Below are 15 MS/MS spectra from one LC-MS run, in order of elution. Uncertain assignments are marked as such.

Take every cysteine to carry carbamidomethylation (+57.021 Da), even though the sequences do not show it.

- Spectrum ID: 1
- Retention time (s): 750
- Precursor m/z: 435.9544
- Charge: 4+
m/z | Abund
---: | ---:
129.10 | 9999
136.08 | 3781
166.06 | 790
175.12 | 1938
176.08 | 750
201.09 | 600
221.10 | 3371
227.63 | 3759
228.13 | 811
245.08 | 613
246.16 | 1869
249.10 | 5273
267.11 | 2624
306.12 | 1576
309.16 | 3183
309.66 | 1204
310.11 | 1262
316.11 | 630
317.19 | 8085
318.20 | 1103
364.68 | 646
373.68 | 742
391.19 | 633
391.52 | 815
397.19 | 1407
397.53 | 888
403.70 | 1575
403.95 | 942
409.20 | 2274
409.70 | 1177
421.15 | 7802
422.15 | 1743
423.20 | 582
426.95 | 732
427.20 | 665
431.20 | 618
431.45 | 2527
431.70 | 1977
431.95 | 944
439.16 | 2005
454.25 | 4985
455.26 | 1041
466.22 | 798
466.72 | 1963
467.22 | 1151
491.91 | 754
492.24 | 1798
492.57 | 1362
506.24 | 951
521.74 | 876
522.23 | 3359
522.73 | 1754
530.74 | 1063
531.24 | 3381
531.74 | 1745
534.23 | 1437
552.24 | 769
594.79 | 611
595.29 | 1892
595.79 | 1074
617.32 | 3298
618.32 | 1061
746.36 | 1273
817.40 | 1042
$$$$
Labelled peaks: no ion series assigned
Proposed peptide: unidentified

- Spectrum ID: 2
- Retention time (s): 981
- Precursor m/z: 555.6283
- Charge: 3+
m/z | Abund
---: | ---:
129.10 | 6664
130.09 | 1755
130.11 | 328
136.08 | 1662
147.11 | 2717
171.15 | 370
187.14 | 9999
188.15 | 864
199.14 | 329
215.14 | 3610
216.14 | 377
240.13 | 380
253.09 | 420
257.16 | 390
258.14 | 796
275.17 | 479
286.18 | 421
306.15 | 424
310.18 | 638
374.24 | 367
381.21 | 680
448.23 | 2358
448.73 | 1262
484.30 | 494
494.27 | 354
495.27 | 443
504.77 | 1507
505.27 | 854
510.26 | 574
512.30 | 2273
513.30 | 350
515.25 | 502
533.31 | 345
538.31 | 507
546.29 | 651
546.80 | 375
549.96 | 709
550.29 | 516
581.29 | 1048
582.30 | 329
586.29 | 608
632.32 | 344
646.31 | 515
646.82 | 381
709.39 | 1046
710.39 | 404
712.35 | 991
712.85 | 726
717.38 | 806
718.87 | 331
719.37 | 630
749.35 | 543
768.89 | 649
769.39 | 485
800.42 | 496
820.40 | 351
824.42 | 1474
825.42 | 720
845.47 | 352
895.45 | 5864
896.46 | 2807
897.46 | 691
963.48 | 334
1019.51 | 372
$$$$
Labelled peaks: no ion series assigned
Proposed peptide: unidentified

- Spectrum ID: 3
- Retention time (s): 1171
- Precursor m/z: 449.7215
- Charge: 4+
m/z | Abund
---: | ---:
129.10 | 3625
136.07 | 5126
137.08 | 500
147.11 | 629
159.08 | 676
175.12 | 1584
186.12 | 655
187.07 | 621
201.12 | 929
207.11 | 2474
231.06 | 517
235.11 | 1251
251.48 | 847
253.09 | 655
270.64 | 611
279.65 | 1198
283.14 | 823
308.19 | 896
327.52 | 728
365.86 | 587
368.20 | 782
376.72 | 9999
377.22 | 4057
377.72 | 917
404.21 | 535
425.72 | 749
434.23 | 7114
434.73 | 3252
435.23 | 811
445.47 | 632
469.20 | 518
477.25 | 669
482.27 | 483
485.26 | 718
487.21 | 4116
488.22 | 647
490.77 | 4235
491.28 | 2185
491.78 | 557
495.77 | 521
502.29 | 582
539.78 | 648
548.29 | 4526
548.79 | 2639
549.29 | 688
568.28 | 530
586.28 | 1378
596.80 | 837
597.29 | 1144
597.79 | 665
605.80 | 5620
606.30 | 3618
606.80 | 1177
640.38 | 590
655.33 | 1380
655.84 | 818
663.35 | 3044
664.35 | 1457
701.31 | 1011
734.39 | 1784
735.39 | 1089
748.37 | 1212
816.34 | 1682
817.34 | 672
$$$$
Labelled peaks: no ion series assigned
Proposed peptide: no reliable match

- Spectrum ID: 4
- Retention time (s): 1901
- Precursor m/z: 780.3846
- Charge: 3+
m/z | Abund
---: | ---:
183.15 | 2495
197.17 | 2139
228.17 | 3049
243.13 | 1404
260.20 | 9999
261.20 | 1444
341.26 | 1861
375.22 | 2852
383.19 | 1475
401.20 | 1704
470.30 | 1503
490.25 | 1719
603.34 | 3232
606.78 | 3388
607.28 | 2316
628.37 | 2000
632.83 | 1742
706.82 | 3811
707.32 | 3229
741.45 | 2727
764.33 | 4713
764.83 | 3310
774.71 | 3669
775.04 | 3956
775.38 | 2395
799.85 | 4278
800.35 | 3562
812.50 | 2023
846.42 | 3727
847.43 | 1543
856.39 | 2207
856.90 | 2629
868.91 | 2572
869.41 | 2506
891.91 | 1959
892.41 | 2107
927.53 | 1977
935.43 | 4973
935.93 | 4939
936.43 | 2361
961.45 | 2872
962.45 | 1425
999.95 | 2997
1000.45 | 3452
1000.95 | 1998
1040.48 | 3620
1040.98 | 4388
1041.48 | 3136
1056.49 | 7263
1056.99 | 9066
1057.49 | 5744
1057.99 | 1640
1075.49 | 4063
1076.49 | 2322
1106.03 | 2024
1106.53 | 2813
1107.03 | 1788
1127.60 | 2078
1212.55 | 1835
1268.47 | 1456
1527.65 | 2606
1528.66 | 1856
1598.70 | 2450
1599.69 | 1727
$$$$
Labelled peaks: b2 at 228.17 | y2-17 at 243.13 | y2 at 260.20 | b3 at 341.26 | y3 at 375.22 | b4 at 470.30 | y4 at 490.25 | y5 at 603.34 | y11(2+) at 606.78 | b6 at 628.37 | b12(2+) at 632.83 | y13(2+) at 706.82 | b7 at 741.45 | y14(2+) at 764.33 | b15(2+) at 775.38 | y15(2+) at 799.85 | b8 at 812.50 | y8 at 846.42 | y8 iso1 at 847.43 | y16(2+) at 856.39 | b17(2+) at 868.91 | y17(2+) at 891.91 | y18(2+) at 935.43 | y9 at 961.45 | y9 iso1 at 962.45 | y19(2+) at 999.95 | b20(2+) at 1040.48 | y20(2+) at 1056.49 | y10 at 1075.49 | y10 iso1 at 1076.49 | y21(2+) at 1106.03 | y11 at 1212.55
Proposed peptide: KVLESAIANAEHNDGADIDDLK selected as M+1 (90%)
Monoisotopic mass: 2337.1448 Da
Explained intensity: 52%

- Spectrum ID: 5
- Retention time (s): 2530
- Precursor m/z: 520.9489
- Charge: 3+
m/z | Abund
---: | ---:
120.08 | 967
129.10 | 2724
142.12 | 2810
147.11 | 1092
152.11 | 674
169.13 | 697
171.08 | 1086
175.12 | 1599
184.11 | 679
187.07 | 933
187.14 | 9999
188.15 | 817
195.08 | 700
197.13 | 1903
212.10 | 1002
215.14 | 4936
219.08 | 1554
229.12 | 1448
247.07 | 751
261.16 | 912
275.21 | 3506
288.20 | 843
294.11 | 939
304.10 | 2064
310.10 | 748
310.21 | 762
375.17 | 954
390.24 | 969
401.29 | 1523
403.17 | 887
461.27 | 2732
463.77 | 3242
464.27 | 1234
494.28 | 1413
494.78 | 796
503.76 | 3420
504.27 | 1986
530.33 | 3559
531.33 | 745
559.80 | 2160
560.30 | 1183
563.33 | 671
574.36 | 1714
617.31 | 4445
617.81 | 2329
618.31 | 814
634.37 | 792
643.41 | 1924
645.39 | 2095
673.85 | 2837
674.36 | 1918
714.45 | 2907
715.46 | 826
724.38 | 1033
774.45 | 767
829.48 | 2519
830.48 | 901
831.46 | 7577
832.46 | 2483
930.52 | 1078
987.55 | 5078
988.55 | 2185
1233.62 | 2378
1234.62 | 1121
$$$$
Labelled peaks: no ion series assigned
Proposed peptide: unassigned

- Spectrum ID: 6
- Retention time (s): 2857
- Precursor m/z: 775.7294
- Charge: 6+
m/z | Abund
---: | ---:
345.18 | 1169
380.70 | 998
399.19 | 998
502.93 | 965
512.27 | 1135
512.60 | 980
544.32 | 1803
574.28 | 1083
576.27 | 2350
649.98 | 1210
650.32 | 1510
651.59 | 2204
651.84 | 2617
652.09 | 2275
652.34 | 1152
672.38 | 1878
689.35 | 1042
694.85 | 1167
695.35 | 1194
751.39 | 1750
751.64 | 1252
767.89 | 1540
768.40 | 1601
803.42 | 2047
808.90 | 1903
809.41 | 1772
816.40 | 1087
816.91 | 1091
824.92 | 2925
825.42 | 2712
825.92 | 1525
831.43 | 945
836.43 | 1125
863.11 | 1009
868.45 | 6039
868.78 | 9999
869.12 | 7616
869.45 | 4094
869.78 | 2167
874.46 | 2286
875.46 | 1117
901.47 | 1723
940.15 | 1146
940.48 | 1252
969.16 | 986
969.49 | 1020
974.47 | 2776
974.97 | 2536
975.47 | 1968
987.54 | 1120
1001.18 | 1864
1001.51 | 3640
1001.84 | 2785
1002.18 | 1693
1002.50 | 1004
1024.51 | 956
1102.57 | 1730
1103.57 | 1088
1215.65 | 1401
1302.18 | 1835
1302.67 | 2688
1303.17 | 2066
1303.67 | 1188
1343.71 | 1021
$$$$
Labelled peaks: b6(2+) at 345.18 | b7(2+) at 380.70 | y5 at 544.32 | b5 at 576.27 | y6 at 672.38 | b6 at 689.35 | b14(2+) at 767.89 | y7 at 803.42 | b15(2+) at 824.92 | b8 at 831.43 | y23(3+) at 868.78 | y8 at 874.46 | y8 iso1 at 875.46 | y9-18 at 969.49 | b18(2+) at 974.47 | y9 at 987.54 | y27(3+) at 1001.51 | y10 at 1102.57 | y10 iso1 at 1103.57 | y11 at 1215.65 | y23(2+) at 1302.18 | y12 at 1343.71
Proposed peptide: HVAMHIAASKPEYVNPSDVPADVVDREHQIQLDIAMQSGKPR (90%)
Monoisotopic mass: 4648.3279 Da
Explained intensity: 37%

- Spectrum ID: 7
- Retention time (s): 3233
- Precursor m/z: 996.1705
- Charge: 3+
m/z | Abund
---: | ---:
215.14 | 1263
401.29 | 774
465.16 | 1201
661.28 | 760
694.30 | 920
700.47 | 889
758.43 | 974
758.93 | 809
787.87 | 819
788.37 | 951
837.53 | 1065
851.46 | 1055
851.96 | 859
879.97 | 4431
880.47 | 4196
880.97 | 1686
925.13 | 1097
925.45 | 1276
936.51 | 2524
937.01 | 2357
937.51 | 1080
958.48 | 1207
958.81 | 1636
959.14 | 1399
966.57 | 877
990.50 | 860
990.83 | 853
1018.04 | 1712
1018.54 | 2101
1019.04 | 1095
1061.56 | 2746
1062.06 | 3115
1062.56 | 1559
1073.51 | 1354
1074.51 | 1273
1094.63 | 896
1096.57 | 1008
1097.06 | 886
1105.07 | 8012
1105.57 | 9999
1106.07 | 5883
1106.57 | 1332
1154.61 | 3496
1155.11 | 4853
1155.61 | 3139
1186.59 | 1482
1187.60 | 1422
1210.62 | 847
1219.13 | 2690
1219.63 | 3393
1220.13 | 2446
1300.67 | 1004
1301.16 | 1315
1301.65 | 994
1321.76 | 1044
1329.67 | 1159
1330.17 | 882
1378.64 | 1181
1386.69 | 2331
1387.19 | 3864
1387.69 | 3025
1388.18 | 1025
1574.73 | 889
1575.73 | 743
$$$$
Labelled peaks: b2 at 215.14 | y3 at 401.29 | y6 at 700.47 | y13(2+) at 758.43 | y7 at 837.53 | y15(2+) at 851.46 | y16(2+) at 879.97 | y17(2+) at 936.51 | y26(3+) at 958.48 | y8 at 966.57 | y18(2+) at 1018.54 | y19(2+) at 1061.56 | y9 at 1094.63 | y20(2+) at 1105.07 | y21(2+) at 1154.61 | y22(2+) at 1219.13 | y23(2+) at 1300.67 | y11 at 1321.76 | y25(2+) at 1386.69
Proposed peptide: LTNGYEVSSYIGGEGHNLQEHSVILIR selected as M+1 (90%)
Monoisotopic mass: 2984.4992 Da
Explained intensity: 32%

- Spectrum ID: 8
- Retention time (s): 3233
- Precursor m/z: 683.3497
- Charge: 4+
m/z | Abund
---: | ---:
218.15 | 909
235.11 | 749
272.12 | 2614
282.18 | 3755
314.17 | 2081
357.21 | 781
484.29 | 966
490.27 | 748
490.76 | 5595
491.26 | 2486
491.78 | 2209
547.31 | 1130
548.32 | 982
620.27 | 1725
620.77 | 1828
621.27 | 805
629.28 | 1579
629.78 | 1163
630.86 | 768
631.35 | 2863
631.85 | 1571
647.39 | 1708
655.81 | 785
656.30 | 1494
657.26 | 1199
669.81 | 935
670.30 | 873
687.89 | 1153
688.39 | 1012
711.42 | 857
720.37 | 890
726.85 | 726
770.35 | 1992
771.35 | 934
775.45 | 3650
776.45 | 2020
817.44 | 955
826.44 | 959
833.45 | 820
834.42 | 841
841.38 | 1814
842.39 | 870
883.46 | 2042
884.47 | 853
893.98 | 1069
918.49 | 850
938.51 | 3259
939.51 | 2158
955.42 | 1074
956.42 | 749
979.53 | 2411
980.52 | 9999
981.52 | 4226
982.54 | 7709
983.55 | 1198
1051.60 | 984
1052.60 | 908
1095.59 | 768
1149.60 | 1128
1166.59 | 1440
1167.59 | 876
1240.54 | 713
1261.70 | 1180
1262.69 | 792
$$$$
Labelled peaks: y4(2+) at 235.11 | y9(2+) at 491.26 | y6 at 656.30 | y12(2+) at 669.81 | b12-18(2+) at 687.89 | b13(2+) or a6 at 770.35 | y17(2+) at 938.51 | b17(2+) at 980.52 | b9 at 1051.60
Proposed peptide: LNRWNNGPVIVEM(ox)LPPIDTSGYTK (90%)
Monoisotopic mass: 2729.3847 Da
Explained intensity: 21%

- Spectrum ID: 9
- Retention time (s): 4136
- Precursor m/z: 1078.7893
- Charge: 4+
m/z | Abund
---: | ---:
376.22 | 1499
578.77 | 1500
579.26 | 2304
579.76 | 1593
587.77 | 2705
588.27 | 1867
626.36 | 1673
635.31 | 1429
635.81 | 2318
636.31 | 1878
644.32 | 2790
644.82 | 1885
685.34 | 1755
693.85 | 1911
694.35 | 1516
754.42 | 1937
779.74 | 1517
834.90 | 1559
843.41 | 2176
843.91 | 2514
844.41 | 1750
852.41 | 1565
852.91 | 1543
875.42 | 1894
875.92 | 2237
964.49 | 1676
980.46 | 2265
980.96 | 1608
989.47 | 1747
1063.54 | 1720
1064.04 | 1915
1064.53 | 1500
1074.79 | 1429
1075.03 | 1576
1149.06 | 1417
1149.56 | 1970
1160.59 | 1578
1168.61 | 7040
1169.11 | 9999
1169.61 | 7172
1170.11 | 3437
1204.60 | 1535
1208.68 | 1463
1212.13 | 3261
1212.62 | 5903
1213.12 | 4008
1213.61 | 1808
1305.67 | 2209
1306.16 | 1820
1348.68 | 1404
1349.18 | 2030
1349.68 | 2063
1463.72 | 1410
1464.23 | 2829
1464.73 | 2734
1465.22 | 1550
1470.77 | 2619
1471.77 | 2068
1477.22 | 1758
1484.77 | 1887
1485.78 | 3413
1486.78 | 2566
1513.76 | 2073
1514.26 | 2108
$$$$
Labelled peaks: y3 at 376.22 | y5 at 626.36 | b5 at 636.31 | y6 at 754.42 | y21(3+) at 779.74 | y19(2+) at 1063.54 | y21(2+) at 1168.61 | y10 at 1208.68 | y22(2+) at 1212.13 | y24(2+) at 1348.68 | y26(2+) at 1463.72 | y12 at 1470.77 | y12 iso1 at 1471.77 | b27-18(2+) at 1485.78
Proposed peptide: QLHAWNATHNIVTESWSPLAQGGENVFDNQLVQHLTQK selected as M+1 (90%)
Monoisotopic mass: 4310.1257 Da
Explained intensity: 22%

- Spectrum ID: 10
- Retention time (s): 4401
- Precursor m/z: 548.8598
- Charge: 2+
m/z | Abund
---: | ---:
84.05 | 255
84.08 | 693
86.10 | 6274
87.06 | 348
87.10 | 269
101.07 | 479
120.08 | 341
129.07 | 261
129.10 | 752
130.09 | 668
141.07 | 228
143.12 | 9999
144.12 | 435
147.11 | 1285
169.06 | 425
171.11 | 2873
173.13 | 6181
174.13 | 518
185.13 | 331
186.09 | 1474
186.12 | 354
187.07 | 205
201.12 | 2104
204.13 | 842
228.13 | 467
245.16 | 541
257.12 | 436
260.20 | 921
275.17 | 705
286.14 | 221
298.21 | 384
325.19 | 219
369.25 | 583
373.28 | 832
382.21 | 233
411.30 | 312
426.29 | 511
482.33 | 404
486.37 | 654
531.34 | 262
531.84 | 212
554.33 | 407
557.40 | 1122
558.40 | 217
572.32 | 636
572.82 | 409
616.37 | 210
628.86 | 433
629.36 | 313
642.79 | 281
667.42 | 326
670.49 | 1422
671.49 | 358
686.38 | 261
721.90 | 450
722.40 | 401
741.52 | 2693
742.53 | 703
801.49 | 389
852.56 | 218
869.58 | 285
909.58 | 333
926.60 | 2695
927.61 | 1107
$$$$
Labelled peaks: imm(L/I) at 86.10 | y1-18 at 129.10 | y1 at 147.11 | b2 at 228.13 | y2 at 260.20 | b3 at 325.19 | y5 at 616.37 | y8-17 at 852.56 | y8 at 869.58
Proposed peptide: VKPVGEVKIK (40%)

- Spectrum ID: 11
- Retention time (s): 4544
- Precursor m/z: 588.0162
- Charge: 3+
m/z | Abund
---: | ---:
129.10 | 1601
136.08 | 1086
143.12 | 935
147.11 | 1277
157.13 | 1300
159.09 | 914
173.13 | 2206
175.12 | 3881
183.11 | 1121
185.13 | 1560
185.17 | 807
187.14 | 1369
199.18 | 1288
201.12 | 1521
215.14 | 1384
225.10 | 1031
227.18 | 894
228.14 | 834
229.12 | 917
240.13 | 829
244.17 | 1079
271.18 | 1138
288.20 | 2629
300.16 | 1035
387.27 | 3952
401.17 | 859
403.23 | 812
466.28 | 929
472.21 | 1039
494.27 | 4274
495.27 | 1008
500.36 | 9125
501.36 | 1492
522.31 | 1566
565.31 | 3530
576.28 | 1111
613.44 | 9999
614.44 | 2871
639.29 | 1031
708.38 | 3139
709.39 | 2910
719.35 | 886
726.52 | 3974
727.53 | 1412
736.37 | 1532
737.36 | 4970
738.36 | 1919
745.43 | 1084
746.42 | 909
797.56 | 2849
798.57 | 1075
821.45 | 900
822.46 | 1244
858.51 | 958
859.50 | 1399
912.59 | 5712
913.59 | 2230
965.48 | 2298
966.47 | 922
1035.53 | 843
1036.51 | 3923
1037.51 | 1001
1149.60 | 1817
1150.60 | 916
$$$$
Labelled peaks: y1-18 at 157.13 | y1 at 175.12 | b2 at 225.10 | y2-17 at 271.18 | y2 at 288.20 | y3 at 387.27 | a5 at 466.28 | b5 at 494.27 | b5 iso1 at 495.27 | y4 at 500.36 | y4 iso1 at 501.36 | b6 at 565.31 | y5 at 613.44 | y5 iso1 at 614.44 | y6 at 726.52 | y6 iso1 at 727.53 | b8 at 736.37 | b15(2+) at 737.36 | y7 at 797.56 | y7 iso1 at 798.57 | y8 at 912.59 | y8 iso1 at 913.59 | b11 at 1035.53
Proposed peptide: HSIGVANGLDALILVLR selected as M+1 (90%)
Monoisotopic mass: 1760.0309 Da
Explained intensity: 56%

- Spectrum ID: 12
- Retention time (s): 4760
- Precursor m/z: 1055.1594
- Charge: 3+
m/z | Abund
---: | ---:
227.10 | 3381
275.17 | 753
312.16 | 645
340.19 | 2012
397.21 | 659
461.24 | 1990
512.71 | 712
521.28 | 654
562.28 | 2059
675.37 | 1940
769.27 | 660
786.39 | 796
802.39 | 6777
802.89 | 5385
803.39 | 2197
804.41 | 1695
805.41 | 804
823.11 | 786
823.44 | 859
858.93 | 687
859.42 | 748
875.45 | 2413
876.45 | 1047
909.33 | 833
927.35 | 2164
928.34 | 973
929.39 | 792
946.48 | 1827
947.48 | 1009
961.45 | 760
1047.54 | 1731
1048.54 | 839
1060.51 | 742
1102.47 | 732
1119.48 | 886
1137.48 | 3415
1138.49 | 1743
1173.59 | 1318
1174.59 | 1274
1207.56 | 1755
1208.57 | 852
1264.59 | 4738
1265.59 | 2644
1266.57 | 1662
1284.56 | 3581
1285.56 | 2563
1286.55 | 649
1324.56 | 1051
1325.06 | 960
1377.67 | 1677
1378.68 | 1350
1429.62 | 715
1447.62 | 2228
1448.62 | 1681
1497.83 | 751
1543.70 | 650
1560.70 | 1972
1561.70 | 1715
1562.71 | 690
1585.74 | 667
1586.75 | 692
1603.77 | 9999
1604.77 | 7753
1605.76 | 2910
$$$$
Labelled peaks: y2 at 275.17 | b4-18 at 312.16 | y4 at 461.24 | y5 at 562.28 | y6 at 675.37 | y7-18 at 786.39 | y15(2+) at 802.39 | y7 at 804.41 | y7 iso1 at 805.41 | y16(2+) at 859.42 | y8 at 875.45 | y8 iso1 at 876.45 | b10-17 at 909.33 | y9 at 946.48 | y9 iso1 at 947.48 | y10 at 1047.54 | y10 iso1 at 1048.54 | b12-17 or y20(2+) at 1119.48 | y11 at 1207.56 | y11 iso1 at 1208.57 | y12 at 1264.59 | y13 at 1377.67 | y13 iso1 at 1378.68 | b14-17 at 1429.62 | y15-18 at 1585.74 | y15 at 1603.77 | y15 iso1 at 1604.77
Proposed peptide: SAGNGGFGYDPIFYIPELGCTAAELTGEQK selected as M+1 (90%)
Monoisotopic mass: 3161.4652 Da
Explained intensity: 50%

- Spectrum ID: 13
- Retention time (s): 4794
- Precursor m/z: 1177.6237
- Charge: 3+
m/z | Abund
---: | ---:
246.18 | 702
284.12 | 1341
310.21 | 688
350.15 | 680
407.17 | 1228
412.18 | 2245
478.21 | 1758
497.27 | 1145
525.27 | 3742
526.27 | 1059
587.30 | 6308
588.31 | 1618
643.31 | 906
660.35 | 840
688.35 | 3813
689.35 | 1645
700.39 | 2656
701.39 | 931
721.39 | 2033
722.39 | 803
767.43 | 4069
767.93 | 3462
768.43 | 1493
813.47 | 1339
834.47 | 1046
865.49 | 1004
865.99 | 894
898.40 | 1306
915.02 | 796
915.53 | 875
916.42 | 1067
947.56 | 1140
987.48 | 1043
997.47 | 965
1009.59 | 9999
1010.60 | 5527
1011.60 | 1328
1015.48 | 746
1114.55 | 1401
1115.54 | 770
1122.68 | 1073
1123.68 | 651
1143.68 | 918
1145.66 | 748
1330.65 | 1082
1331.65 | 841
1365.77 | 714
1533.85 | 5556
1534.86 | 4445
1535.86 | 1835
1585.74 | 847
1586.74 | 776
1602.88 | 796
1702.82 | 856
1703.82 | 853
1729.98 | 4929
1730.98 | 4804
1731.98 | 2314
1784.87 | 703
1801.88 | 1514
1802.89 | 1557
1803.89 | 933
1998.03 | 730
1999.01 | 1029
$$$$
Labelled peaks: y2 at 246.18 | b2 at 350.15 | b3 at 407.17 | b4 at 478.21 | y5 at 587.30 | y5 iso1 at 588.31 | a6 at 660.35 | b6 at 688.35 | b6 iso1 at 689.35 | y6 at 700.39 | y6 iso1 at 701.39 | b7-18 or y14(2+) at 767.43 | y7 at 813.47 | y16(2+) at 865.49 | b8-18 at 898.40 | y17(2+) at 915.02 | b8 at 916.42 | b9 at 987.48 | y9 at 1009.59 | y9 iso1 at 1010.60 | y19(2+) at 1015.48 | y10 at 1122.68 | y10 iso1 at 1123.68 | b12 at 1330.65 | b12 iso1 at 1331.65 | y12 at 1365.77 | y14 at 1533.85 | y14 iso1 at 1534.86 | b15-17 or b30(2+) at 1585.74 | b15 at 1602.88 | y16 at 1729.98 | y16 iso1 at 1730.98
Proposed peptide: YWGAPIPMATLENGTVVPVPADQLPVILPEDVK selected as M+1 (90%)
Monoisotopic mass: 3528.8578 Da
Explained intensity: 64%

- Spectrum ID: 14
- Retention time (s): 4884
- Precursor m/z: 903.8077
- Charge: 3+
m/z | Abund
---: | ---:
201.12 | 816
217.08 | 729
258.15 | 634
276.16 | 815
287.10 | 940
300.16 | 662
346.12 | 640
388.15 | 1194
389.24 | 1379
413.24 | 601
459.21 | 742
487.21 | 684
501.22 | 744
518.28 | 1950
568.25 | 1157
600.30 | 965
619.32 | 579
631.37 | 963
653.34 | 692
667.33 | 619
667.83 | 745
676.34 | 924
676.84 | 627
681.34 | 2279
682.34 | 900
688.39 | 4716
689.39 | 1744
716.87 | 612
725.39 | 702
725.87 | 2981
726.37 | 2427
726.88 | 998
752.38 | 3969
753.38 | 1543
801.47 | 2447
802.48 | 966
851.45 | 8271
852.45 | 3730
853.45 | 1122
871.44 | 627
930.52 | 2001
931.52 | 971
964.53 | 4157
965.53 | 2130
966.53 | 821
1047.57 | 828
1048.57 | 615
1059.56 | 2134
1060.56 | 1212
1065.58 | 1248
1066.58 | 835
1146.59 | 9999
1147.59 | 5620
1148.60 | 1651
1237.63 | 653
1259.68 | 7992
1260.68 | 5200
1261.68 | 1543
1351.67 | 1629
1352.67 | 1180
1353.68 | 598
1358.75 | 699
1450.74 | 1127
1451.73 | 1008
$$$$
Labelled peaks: y2-18 at 258.15 | y2 at 276.16 | y3 at 389.24 | y4-17 at 501.22 | y4 at 518.28 | b5 at 568.25 | b12(2+) at 619.32 | y5 at 631.37 | a6 at 653.34 | b13(2+) at 676.34 | b6 at 681.34 | b6 iso1 at 682.34 | y6 at 688.39 | y6 iso1 at 689.39 | b14(2+) at 725.87 | b7 at 752.38 | b7 iso1 at 753.38 | y7 at 801.47 | y7 iso1 at 802.48 | b8 at 851.45 | b8 iso1 at 852.45 | y8 at 930.52 | y8 iso1 at 931.52 | b9 at 964.53 | b9 iso1 at 965.53 | b10-18 at 1047.57 | b10-18 iso1 at 1048.57 | y9 at 1059.56 | y9 iso1 at 1060.56 | b10 at 1065.58 | b10 iso1 at 1066.58 | y10 at 1146.59 | y10 iso1 at 1147.59 | y11 at 1259.68 | y11 iso1 at 1260.68 | y12 at 1358.75
Proposed peptide: AMLHDIAVLTNGNVISEEIGLELEK selected as M+1 (90%)
Monoisotopic mass: 2707.4102 Da
Explained intensity: 77%

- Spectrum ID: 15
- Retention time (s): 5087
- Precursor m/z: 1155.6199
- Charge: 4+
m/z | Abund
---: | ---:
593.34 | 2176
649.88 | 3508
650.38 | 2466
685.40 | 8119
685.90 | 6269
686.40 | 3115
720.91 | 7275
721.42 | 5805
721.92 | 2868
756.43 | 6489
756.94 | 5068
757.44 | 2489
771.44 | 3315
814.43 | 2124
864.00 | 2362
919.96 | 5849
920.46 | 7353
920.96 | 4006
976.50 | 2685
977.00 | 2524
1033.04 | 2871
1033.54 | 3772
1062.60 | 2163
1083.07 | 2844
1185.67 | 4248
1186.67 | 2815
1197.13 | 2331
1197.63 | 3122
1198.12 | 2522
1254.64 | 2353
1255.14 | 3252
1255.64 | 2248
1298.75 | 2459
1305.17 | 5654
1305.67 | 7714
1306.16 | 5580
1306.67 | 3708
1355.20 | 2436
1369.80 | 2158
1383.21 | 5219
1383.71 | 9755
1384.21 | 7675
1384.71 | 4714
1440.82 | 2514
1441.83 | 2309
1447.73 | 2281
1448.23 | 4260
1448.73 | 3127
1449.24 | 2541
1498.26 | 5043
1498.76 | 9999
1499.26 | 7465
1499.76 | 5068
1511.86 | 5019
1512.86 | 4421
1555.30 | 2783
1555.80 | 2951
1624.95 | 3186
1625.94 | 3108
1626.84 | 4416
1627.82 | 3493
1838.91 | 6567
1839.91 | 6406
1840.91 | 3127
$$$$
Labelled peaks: b6 at 685.40 | y12(2+) at 685.90 | b7 at 756.43 | y25-18(2+) at 1447.73
Proposed peptide: AYTVIHARPTAELQRLRYLLLLWGADNNPSEPLPPSEVYR (60%)

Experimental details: The sample is from Photorhabdus laumondii. Protease: trypsin. Spectrometer: Q Exactive. Low-resolution MS/MS; allow 0.5 m/z on fragment masses.